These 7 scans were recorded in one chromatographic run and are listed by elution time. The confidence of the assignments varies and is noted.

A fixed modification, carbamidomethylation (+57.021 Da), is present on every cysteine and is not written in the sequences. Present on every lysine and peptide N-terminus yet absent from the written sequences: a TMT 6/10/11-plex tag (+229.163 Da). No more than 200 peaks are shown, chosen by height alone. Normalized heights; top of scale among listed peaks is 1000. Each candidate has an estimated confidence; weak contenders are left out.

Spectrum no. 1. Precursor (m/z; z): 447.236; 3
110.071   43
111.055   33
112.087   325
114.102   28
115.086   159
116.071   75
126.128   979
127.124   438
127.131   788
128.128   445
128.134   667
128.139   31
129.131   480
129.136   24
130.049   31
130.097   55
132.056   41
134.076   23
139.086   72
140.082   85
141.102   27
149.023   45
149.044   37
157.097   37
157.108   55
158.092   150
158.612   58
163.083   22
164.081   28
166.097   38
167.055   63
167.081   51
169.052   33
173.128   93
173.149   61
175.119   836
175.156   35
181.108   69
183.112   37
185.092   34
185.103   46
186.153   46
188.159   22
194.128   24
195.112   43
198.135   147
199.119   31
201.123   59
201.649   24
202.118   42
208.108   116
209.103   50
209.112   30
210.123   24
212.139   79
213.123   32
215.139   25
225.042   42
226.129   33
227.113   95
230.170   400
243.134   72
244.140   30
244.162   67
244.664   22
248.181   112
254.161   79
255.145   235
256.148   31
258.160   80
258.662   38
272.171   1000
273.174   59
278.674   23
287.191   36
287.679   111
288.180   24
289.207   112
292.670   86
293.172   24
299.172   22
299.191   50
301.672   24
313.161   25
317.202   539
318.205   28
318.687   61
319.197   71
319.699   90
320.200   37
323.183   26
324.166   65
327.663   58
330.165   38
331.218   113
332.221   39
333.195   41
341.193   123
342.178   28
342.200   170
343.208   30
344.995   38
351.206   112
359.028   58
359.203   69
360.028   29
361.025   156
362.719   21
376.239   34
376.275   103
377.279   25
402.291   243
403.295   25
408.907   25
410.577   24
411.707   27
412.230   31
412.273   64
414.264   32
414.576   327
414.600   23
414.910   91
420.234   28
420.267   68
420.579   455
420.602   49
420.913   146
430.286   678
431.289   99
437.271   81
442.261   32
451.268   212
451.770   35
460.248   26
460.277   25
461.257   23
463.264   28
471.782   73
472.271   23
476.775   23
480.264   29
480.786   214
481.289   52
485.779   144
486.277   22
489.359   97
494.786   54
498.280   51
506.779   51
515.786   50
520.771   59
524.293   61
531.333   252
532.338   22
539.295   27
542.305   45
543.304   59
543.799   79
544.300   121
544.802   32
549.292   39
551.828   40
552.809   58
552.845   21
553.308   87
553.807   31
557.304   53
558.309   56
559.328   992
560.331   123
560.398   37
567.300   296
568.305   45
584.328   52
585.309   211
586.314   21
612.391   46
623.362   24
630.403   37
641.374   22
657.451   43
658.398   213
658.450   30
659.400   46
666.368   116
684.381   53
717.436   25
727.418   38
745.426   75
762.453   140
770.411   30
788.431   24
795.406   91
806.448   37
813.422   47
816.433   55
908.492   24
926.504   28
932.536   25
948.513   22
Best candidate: SLEVSRS(+79.97)PR
Estimated confidence: 95%
Cleavages seen: 8 of 8
Observed mass: 1338.686 Da
Cleavage: one end was not made by the enzyme
Labelled peaks:
112.087: R-NH3 immonium
126.128: reporter
127.124: reporter
127.131: reporter
128.128: reporter
128.134: reporter
128.139: reporter
129.131: reporter
129.136: reporter
157.108: y1-H2O
158.092: y1-NH3
175.119: y1
215.139: LE-CO internal
226.129: SR-H2O internal
230.170: tag ion
243.134: LE internal
244.140: SR internal
254.161: y2-H2O
255.145: y2-NH3
256.148: y2-NH3 13C
272.171: y2
273.174: y2 13C
289.207: a1
292.670: y5-H3PO4^2
293.172: y5-H3PO4^2 13C
317.202: b1
318.205: b1 13C
341.193: y3-H3PO4
342.200: y6-H3PO4^2
343.208: VSR internal
402.291: a2
403.295: a2 13C
412.273: b2-H2O
414.576: precursor-H3PO4^3
414.910: precursor-H3PO4^3 13C
430.286: b2
431.289: b2 13C
442.261: b6-H2O^2
451.268: b6^2
451.770: b6^2 13C
463.264: y8-H3PO4^2
485.779: b7-H3PO4^2
486.277: b7-H3PO4^2 13C
531.333: a3
532.338: a3 13C
559.328: b3
560.331: b3 13C
584.328: y5-H3PO4
630.403: a4
658.398: b4
659.400: b4 13C
717.436: a5
727.418: b5-H2O
745.426: b5

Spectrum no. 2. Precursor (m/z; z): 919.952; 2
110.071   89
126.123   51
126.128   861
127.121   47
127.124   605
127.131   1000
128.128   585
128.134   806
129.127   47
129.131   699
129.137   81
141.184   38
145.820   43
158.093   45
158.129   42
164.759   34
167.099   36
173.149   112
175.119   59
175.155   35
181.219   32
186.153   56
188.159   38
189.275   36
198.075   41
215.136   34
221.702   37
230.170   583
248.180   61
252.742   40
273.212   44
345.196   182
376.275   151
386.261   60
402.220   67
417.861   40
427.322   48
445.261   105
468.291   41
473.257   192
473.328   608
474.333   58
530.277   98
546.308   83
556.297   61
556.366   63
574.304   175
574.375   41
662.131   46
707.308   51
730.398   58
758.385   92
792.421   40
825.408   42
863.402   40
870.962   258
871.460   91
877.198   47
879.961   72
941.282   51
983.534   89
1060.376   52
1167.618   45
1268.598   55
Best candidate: DGATPSPS(+79.97)NETPK
Estimated confidence: 50%
Other candidates: DGATPSPSNET(+79.97)PK [50%]
These differ only in where the modification sits.
Observed mass: 1837.889 Da
Labelled peaks for the first candidate:
126.123: reporter
126.128: reporter
127.121: reporter
127.124: reporter
127.131: reporter
128.128: reporter
128.134: reporter
129.127: reporter
129.131: reporter
129.137: reporter
230.170: tag ion
345.196: b1
376.275: y1
402.220: b2
445.261: a3
473.257: b3
473.328: y2
474.333: y2 13C
546.308: a4
556.297: b4-H2O
556.366: y3-H2O
574.304: b4
574.375: y3
730.398: a6
758.385: b6
870.962: precursor-H3PO4^2
871.460: precursor-H3PO4^2 13C
983.534: y7-H3PO4
1167.618: y9-H3PO4
1268.598: b11-H3PO4

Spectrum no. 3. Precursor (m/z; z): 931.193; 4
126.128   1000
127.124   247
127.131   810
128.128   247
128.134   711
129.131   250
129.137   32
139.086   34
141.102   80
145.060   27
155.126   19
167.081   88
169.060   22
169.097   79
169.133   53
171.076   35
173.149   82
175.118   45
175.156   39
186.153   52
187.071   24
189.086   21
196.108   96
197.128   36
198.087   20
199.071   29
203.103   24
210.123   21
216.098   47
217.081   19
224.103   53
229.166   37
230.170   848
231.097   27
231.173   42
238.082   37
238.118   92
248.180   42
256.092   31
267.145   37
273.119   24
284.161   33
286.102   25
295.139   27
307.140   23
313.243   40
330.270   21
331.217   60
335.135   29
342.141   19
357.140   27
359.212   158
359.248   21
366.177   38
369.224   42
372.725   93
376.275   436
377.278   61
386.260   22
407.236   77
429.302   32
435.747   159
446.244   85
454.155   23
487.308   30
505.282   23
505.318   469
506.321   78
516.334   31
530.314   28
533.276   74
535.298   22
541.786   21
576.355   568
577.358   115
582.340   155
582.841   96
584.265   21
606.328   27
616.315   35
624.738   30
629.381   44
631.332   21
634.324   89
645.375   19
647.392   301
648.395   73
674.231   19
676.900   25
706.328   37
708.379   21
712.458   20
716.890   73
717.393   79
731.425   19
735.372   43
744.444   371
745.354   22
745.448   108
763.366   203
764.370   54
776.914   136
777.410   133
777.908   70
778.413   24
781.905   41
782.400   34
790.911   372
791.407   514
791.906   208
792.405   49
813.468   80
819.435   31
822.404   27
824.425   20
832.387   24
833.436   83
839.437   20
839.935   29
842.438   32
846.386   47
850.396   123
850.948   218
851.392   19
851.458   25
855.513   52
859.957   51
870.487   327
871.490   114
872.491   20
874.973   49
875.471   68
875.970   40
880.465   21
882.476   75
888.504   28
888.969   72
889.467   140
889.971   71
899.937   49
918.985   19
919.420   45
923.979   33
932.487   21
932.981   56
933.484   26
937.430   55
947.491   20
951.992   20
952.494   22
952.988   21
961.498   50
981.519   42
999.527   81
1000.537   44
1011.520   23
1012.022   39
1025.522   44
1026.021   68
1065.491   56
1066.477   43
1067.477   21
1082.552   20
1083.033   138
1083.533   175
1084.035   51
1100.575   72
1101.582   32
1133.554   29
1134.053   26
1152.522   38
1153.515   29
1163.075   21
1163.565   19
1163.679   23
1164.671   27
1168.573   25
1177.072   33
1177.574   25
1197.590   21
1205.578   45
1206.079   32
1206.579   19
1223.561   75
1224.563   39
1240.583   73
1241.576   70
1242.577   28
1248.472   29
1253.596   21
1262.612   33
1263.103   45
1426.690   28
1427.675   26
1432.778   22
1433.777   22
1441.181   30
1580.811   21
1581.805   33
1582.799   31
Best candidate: ESSTESSQSAKPVSGQDTSGNTEGS(+79.97)PAAEK as its M+1 isotope
Estimated confidence: 99%
Cleavages seen: 18 of 29
Observed mass: 3720.743 Da (M+1 peak)
Labelled peaks:
126.128: reporter
127.124: reporter
127.131: reporter
128.128: reporter
128.134: reporter
129.131: reporter
129.137: reporter
141.102: PA-CO internal
145.060: SG internal
169.060: EG-H2O internal
169.097: PA internal
169.133: PV-CO internal
171.076: ST-H2O internal
187.071: EG internal
189.086: ST internal
197.128: PV internal
198.087: SQ-H2O internal
199.071: ES-H2O internal
203.103: TE-CO internal
216.098: SQ internal
217.081: ES internal
230.170: tag ion
231.097: TE internal
231.173: tag ion 13C
273.119: SGQ internal
284.161: PVS internal
331.217: a1
359.212: b1
359.248: y1-NH3
372.725: y5^2
376.275: y1
377.278: y1 13C
407.236: y6-H3PO4^2
429.302: AK internal
435.747: y7-H3PO4^2
446.244: b2
487.308: y2-H2O
505.282: a3
505.318: y2
506.321: y2 13C
516.334: SAK internal
533.276: b3
576.355: y3
577.358: y3 13C
584.265: PVSGQD internal
606.328: a4
616.315: b4-H2O
629.381: y4-H2O
634.324: b4
647.392: y4
648.395: y4 13C
735.372: a5
744.444: y5
745.354: b5-H2O
745.448: y5 13C
763.366: b5
764.370: b5 13C
781.905: b11-H2O^2
782.400: b11-H2O^2 13C
790.911: b11^2
791.407: b11^2 13C
791.906: b11^2 13C2
792.405: b11^2 13C3
813.468: y6-H3PO4
822.404: a6
832.387: b6-H2O
839.437: b12^2
839.935: b12^2 13C
850.396: b6
851.392: b6 13C
870.487: y7-H3PO4
871.490: y7-H3PO4 13C
872.491: y7-H3PO4 13C2
880.465: b13-NH3^2
888.969: b13^2
889.467: b13^2 13C
889.971: b13^2 13C2
919.420: b7-H2O
923.979: b14-NH3^2
937.430: b7
951.992: b15-H2O^2
952.494: b15-H2O^2 13C
952.988: b15-H2O^2 13C2
999.527: y8-H3PO4
1000.537: y8-H3PO4 13C
1065.491: b8
1100.575: y9-H3PO4
1101.582: y9-H3PO4 13C
1152.522: b9
1223.561: b10
1224.563: b10 13C
1253.596: b21-NH3^2
1427.675: y24-NH3^2
1580.811: b11
1581.805: b11 13C
1582.799: b11 13C2

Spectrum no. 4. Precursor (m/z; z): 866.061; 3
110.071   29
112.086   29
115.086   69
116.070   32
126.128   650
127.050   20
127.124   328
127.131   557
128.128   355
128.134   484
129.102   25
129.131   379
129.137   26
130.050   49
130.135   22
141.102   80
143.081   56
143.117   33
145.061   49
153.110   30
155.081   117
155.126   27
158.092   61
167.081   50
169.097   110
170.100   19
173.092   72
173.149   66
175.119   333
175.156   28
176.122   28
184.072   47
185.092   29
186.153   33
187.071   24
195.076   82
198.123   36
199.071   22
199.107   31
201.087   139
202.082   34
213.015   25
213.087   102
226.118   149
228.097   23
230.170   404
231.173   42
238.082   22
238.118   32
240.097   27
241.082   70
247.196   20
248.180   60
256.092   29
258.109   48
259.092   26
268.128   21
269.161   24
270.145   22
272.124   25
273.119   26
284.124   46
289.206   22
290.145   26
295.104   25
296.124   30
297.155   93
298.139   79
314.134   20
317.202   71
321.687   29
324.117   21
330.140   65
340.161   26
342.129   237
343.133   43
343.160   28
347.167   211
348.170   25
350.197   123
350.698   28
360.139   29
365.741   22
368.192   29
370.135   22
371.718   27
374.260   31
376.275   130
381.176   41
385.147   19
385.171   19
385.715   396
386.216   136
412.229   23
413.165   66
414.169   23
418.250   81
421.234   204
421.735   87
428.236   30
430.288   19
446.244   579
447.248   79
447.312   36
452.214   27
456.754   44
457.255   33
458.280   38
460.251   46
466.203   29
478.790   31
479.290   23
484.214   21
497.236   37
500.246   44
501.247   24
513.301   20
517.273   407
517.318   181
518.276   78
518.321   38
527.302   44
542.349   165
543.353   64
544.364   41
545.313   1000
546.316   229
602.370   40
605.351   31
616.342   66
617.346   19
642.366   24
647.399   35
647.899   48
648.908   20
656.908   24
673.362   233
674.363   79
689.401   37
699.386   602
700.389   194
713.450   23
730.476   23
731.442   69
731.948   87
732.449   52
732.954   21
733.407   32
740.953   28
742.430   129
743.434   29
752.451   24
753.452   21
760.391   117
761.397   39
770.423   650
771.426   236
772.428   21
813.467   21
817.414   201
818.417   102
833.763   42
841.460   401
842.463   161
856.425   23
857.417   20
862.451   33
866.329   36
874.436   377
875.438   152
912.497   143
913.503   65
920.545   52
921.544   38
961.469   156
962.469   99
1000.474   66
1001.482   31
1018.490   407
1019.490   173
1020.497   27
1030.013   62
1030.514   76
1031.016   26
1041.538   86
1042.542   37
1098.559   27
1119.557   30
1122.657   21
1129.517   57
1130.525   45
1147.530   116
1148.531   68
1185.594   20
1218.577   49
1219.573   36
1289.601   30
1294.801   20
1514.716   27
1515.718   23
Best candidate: SPTPSAASSSASNSELEAGSEEDR as its M+1 isotope
Estimated confidence: 25%
Other candidates: SPTPSAASSSASN(+0.98)SELEAGSEEDR [5%]
The extra dalton could be deamidation or an isotope peak.
Observed mass: 2595.161 Da (M+1 peak)
Labelled peaks for the first candidate:
112.086: R-NH3 immonium
126.128: reporter
127.124: reporter
127.131: reporter
128.128: reporter
128.134: reporter
129.131: reporter
129.137: reporter
130.135: reporter
158.092: y1-NH3
175.119: y1
176.122: y1 13C
230.170: tag ion
231.173: tag ion 13C
273.119: y2-NH3
289.206: a1
290.145: y2
317.202: b1
699.386: b5
700.389: b5 13C
742.430: a6
743.434: a6 13C
770.423: b6
771.426: b6 13C
772.428: b6 13C2
813.467: a7
841.460: b7
842.463: b7 13C

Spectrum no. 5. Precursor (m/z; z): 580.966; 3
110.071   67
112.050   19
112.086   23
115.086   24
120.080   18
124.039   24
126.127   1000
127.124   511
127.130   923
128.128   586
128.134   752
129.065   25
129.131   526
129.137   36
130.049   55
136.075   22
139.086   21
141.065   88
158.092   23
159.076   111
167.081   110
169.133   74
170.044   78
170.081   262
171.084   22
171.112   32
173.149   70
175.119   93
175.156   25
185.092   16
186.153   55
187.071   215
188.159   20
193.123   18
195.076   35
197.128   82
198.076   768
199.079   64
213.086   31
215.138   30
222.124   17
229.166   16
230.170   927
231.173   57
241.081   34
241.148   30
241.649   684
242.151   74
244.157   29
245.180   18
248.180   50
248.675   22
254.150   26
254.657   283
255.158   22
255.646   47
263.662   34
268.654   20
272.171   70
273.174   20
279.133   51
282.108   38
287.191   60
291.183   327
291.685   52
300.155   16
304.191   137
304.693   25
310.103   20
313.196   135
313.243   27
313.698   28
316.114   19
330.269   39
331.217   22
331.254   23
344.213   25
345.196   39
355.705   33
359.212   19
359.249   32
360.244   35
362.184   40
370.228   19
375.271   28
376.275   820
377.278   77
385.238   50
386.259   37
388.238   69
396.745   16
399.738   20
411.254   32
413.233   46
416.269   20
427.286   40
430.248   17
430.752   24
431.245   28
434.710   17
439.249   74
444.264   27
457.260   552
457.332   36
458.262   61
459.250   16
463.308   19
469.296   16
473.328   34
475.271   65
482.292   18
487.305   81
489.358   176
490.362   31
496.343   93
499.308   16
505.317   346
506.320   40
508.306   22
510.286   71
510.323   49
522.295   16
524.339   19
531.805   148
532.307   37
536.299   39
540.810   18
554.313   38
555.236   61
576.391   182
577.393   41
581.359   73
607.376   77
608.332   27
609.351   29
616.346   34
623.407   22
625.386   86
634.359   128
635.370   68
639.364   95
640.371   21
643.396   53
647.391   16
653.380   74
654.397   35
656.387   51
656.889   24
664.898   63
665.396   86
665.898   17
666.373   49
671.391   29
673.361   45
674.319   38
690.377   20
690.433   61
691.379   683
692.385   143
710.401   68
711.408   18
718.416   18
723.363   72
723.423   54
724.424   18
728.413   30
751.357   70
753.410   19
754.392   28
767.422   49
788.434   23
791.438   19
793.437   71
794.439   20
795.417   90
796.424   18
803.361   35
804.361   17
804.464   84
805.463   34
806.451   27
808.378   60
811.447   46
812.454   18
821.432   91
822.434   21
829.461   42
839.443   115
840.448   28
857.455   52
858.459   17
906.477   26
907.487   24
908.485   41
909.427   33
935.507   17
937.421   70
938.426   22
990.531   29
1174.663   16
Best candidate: GTS(+79.97)PVGEIGEEK
Estimated confidence: 98%
Cleavages seen: 10 of 11
Observed mass: 1739.876 Da
Cleavage: one end was not made by the enzyme
Labelled peaks:
126.127: reporter
127.124: reporter
127.130: reporter
128.128: reporter
128.134: reporter
129.131: reporter
129.137: reporter
230.170: tag ion
231.173: tag ion 13C
244.157: y2-H2O^2
254.150: PVG internal
287.191: b1
300.155: GEI internal
316.114: GEE internal
359.249: y1-NH3
360.244: a2
370.228: b2-H2O
376.275: y1
377.278: y1 13C
388.238: b2
457.260: b3-H3PO4
458.262: b3-H3PO4 13C
487.305: y2-H2O
505.317: y2
506.320: y2 13C
536.299: y8-H2O^2
554.313: b4-H3PO4
555.236: b3
616.346: y3-H2O
634.359: y3
653.380: b5-H3PO4
691.379: y4
692.385: y4 13C
710.401: b6-H3PO4
711.408: b6-H3PO4 13C
723.363: a5
751.357: b5
804.464: y5
805.463: y5 13C
808.378: b6
839.443: b7-H3PO4
840.448: b7-H3PO4 13C
909.427: a7
937.421: b7
938.426: b7 13C
990.531: y7

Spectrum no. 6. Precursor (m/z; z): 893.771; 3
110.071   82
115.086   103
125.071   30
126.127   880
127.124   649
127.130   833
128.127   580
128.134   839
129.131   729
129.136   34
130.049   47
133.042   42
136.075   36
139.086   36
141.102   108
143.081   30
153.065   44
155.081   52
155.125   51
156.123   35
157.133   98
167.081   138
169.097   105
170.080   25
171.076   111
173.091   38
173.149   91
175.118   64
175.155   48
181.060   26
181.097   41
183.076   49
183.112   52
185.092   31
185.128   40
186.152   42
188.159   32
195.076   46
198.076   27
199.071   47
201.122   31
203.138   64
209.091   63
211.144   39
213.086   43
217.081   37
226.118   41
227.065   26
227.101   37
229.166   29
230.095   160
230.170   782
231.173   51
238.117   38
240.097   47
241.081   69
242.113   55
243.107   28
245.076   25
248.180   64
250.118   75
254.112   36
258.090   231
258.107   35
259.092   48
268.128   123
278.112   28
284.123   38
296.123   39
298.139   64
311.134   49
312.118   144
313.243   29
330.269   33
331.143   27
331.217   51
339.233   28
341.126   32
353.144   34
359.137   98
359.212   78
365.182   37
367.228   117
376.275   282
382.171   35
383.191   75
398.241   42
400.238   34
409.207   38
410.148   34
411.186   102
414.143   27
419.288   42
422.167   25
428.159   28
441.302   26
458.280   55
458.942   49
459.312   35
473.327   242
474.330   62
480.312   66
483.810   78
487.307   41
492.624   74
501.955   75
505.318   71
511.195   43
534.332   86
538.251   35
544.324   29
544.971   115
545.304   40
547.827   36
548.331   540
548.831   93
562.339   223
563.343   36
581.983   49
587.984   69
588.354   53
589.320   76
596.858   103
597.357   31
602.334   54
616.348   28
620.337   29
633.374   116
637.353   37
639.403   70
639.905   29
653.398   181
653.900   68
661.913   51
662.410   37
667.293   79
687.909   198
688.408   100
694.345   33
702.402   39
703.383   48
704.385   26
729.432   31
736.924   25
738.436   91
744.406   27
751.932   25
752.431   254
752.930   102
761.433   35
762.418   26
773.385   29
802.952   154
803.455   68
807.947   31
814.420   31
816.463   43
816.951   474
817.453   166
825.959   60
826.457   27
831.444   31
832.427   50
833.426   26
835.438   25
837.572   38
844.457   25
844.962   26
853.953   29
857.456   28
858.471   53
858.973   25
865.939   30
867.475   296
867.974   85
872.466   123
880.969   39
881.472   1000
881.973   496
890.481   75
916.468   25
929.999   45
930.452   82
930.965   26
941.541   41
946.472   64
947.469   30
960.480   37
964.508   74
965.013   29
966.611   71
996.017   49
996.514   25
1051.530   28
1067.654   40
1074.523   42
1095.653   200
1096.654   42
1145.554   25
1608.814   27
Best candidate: HIKEEPLS(+79.97)EEEPCTSTAIA
Estimated confidence: 99%
Cleavages seen: 10 of 18
Observed mass: 2678.291 Da
Cleavage: one end was not made by the enzyme
Labelled peaks:
110.071: H immonium
126.127: reporter
127.124: reporter
127.130: reporter
128.127: reporter
128.134: reporter
129.131: reporter
129.136: reporter
133.042: C(cam) immonium
185.128: y2-H2O
203.138: y2
230.170: tag ion
231.173: tag ion 13C
339.233: a1
341.126: PCT-H2O internal
359.137: PCT internal
367.228: b1
419.288: b3^2
480.312: b2
483.810: b4^2
548.331: b5^2
548.831: b5^2 13C
596.858: b6^2
597.357: b6^2 13C
616.348: KEE internal
653.398: b7^2
653.900: b7^2 13C
687.909: b8-H3PO4^2
688.408: b8-H3PO4^2 13C
729.432: IKEE internal
752.431: b9-H3PO4^2
752.930: b9-H3PO4^2 13C
816.951: b10-H3PO4^2
817.453: b10-H3PO4^2 13C
837.572: b3
865.939: b10^2
881.472: b11-H3PO4^2
881.973: b11-H3PO4^2 13C
929.999: b12-H3PO4^2
930.452: b11^2
966.611: b4
1067.654: a5
1095.653: b5
1096.654: b5 13C

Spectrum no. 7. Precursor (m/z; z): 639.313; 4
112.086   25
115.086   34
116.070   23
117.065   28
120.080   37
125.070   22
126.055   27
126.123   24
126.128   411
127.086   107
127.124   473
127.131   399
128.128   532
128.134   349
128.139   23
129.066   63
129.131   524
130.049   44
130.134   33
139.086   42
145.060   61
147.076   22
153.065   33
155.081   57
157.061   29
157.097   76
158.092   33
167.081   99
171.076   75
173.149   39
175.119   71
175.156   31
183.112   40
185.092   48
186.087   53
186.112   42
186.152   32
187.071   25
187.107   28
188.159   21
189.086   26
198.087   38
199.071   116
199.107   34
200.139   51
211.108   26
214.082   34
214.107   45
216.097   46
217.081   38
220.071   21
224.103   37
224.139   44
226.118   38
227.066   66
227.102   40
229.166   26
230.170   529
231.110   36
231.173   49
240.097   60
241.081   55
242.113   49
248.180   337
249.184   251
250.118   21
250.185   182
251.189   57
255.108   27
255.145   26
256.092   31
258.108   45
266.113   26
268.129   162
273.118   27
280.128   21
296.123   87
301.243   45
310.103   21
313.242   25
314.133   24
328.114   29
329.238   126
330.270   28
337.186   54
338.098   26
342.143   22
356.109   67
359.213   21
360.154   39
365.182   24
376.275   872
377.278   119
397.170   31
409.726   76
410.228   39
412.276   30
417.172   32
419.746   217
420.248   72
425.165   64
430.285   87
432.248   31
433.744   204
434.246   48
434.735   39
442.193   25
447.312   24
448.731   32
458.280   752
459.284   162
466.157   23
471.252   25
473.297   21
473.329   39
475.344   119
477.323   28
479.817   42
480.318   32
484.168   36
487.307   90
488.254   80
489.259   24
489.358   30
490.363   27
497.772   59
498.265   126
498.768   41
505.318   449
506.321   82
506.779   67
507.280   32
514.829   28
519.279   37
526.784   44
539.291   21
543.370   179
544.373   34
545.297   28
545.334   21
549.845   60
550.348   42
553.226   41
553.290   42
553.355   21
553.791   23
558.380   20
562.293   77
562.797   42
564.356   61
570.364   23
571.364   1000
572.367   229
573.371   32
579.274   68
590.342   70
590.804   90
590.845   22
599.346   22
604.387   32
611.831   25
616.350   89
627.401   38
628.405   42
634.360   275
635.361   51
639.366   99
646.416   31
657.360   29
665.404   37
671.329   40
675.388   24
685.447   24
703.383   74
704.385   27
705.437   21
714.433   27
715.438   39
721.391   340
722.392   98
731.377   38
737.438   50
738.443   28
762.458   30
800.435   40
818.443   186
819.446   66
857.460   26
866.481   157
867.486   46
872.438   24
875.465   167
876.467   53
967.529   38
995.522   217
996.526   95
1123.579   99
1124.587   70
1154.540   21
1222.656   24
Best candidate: VELPS(+79.97)EEQVSGSQGPSEEK
Estimated confidence: 99%
Cleavages seen: 10 of 18
Observed mass: 2553.223 Da
Labelled peaks:
117.065: SG-CO internal
126.123: reporter
126.128: reporter
127.086: GP-CO internal
127.124: reporter
127.131: reporter
128.128: reporter
128.134: reporter
128.139: reporter
129.131: reporter
130.134: reporter
145.060: SG internal
155.081: GP internal
157.097: PS-CO internal
158.092: QG-CO internal
167.081: PS-H2O internal
185.092: PS internal
186.087: QG internal
187.107: VS internal
189.086: SE-CO internal
198.087: SQ-H2O internal
199.071: SE-H2O internal
216.097: SQ internal
217.081: SE internal
224.103: GPS-H2O internal
230.170: tag ion
231.173: tag ion 13C
240.097: EQ-H2O internal
242.113: GPS internal
255.108: GSQ-H2O internal
258.108: EQ internal
273.118: GSQ internal
296.123: PSE-H2O internal
301.243: a1
314.133: PSE internal
329.238: b1
376.275: y1
377.278: y1 13C
409.726: y5^2
410.228: y5^2 13C
430.285: a2
458.280: b2
459.284: b2 13C
487.307: y2-H2O
505.318: y2
506.321: y2 13C
543.370: a3
544.373: a3 13C
553.355: b3-H2O
571.364: b3
572.367: b3 13C
573.371: b3 13C2
616.350: y3-H2O
634.360: y3
635.361: y3 13C
703.383: y4-H2O
704.385: y4-H2O 13C
721.391: y4
722.392: y4 13C
731.377: y12^2
737.438: b5-H3PO4
738.443: b5-H3PO4 13C
800.435: y5-H2O
818.443: y5
819.446: y5 13C
857.460: y6-H2O
866.481: b6-H3PO4
867.486: b6-H3PO4 13C
875.465: y6
876.467: y6 13C
995.522: b7-H3PO4
996.526: b7-H3PO4 13C
1123.579: b8-H3PO4
1124.587: b8-H3PO4 13C
1222.656: b9-H3PO4

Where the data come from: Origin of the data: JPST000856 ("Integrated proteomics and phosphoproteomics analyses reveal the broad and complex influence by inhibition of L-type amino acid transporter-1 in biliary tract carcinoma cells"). Origin (species): Homo sapiens. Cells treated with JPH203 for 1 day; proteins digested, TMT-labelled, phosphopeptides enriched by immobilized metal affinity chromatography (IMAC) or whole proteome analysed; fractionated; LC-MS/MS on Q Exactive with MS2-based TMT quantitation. Conditions of this sample: strain: HuCCT1; material: biliary tract cancer cells; extract: IMAC phosphopeptide enrichment. The enzyme used for digestion was trypsin. MS instrument: Q Exactive.